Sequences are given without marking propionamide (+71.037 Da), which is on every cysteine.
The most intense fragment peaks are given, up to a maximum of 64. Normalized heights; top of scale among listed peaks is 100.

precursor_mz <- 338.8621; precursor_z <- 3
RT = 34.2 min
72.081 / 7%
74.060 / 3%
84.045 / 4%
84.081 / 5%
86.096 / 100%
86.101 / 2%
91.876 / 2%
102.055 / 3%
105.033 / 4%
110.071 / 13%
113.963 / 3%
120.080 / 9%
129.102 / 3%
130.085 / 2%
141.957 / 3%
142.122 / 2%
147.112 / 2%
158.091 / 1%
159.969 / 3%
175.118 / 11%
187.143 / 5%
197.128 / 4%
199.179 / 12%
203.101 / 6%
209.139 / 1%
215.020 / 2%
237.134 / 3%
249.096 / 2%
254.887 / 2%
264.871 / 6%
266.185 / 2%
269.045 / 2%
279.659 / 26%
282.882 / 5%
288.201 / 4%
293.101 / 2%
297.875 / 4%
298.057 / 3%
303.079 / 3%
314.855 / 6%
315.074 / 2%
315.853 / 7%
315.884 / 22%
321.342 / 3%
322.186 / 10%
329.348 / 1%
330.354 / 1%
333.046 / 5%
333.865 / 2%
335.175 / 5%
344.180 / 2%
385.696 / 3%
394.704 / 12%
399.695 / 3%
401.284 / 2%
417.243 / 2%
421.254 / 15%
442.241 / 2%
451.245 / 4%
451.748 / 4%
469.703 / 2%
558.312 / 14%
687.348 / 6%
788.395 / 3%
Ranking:
  LLTEHVFR | 99%
PTMs: none
Molecular formula: C47H75N13O12
Share of listed intensity explained: 65%
Bonds covered: 7 of 7
Taxon: Homo sapiens
Fragment annotation: {"y1": 175.118, "y2": 322.186, "y3": 421.254, "y4": 558.312, "y4 2+": 279.659, "y5": 687.348, "y5 2+": 344.180, "y6": 788.395, "y6 2+": 394.704, "y7 2+": 451.245, "y1-NH3": 158.091, "y5-H2O 2+": 335.175, "y6-H2O 2+": 385.696, "y7-H2O 2+": 442.241, "a2": 199.179, "internal-HV-CO": 209.139, "internal-HV": 237.134, "imm(V)": 72.081, "imm(T)": 74.060, "imm(E-H2O)": 84.045, "imm(L/I)": 86.096, "imm(E)": 102.055, "imm(H)": 110.071, "imm(F)": 120.080, "y7 2+ iso1": 451.748}

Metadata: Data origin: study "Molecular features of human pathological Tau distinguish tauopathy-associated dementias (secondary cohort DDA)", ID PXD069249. The sample was taken from Homo sapiens. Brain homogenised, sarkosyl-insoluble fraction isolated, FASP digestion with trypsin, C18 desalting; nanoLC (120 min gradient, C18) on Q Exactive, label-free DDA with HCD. Conditions of this sample: material: brain tissue, Brodmann area 39; extract: sarkosyl-insoluble fraction; clinical group: Pick's disease. The peptides result from digestion with trypsin. MS instrument: Q Exactive HF | fragmentation: HCD.